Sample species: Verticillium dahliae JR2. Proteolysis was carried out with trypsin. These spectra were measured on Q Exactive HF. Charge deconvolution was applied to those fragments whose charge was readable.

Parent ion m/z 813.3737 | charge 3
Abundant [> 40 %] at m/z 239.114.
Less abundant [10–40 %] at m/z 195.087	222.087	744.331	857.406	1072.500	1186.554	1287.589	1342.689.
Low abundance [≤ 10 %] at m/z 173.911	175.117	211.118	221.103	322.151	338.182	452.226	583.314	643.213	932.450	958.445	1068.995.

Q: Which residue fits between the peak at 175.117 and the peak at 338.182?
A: A gap of 163.065 fits tyrosine (Y), residue mass 163.063.

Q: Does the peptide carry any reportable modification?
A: Yes, the peptide is modified: oxidation on M3.

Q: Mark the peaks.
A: {"175.12": "y1", "338.18": "y2", "452.23": "y3", "744.33": "y5", "857.41": "y6", "958.45": "y7", "1072.50": "y8", "1186.55": "y9", "1287.59": "y10", "239.11": "b2", "221.10": "b2-H2O", "322.15": "b3-CH4SO", "211.12": "a2"}

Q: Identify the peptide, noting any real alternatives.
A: THM[+15.9949]EELKEHTNNTLYENYR (0.98)